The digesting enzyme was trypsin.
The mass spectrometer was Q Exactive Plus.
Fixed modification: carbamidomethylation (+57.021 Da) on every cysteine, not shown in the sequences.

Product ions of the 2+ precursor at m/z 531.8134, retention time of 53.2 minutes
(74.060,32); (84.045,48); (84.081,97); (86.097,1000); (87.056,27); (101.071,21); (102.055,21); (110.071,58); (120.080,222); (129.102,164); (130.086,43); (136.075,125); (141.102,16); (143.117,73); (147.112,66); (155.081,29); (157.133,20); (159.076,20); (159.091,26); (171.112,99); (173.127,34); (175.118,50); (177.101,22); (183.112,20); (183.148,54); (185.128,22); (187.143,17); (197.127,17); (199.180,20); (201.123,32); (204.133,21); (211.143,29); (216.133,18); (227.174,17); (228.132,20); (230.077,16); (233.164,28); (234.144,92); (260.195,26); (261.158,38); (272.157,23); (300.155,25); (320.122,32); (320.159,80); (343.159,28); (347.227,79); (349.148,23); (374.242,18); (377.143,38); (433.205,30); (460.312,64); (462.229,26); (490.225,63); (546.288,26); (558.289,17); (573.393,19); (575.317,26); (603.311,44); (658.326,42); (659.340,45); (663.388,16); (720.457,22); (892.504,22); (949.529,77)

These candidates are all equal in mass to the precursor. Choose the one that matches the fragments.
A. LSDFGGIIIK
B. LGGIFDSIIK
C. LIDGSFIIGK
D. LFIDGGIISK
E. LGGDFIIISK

The answer is E.

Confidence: confident
Annotation: y1 at 147.112, y2 at 234.144, y3 at 347.227, y4 at 460.312, y5 at 573.393, y6 at 720.457, y8 at 892.504, y9 at 949.529, b2 at 171.112, b3 at 228.132, b4 at 343.159, b5 at 490.225, b6 at 603.311, y1-H2O at 129.102, y1-NH3 at 130.086, y2-H2O at 216.133, a2 at 143.117, a5 at 462.229, a6 at 575.317, int. IS-CO at 173.127, int. IS-H2O at 183.112, int. II-CO at 199.180, int. IS at 201.123, int. II at 227.174, int. GGD at 230.077, int. FI-CO at 233.164, int. FI at 261.158, int. GDF at 320.122, int. FII at 374.242, int. GGDF at 377.143, int. GDFI at 433.205, Imm-K-NH3 at 84.081, Imm-L/I at 86.097, Imm-F at 120.080